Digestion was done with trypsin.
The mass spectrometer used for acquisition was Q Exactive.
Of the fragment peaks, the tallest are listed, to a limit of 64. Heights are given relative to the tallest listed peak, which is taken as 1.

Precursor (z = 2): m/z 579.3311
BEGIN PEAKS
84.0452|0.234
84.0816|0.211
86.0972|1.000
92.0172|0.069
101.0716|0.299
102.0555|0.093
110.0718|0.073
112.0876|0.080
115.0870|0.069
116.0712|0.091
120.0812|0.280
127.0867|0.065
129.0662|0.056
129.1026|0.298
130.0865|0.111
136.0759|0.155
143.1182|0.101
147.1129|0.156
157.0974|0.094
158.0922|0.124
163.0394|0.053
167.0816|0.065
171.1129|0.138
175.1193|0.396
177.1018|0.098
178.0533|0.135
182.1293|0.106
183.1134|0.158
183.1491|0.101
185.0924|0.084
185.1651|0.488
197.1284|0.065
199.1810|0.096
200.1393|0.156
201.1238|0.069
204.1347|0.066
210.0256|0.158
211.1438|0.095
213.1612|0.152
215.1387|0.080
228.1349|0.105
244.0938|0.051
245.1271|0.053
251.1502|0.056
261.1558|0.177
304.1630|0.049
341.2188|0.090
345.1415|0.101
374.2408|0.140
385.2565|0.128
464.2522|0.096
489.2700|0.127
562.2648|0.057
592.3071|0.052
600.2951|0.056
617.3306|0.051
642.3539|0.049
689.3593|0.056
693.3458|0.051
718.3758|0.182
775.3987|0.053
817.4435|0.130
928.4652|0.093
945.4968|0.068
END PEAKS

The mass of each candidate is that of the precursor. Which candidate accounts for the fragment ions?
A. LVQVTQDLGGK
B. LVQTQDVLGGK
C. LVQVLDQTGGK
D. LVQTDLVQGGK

A, LVQVTQDLGGK.

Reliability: near certain
Marked peaks: 86.0972: imm(L/I), 185.1651: a2, 101.0716: imm(Q), 129.1026: y1-H2O, 84.0452: imm(Q-NH3), 84.0816: imm(K-NH3), 718.3758: y7, 261.1558: y3, 147.1129: y1, 213.1612: b2, 374.2408: y4, 817.4435: y8, 489.2700: y5, 130.0865: y1-NH3, 228.1349: internal LGG, 345.1415: internal TQD, 464.2522: y9-H2O 2+, 928.4652: y9-NH3, 341.2188: b3, 945.4968: y9, 204.1347: y2, 600.2951: y6-NH3, 617.3306: y6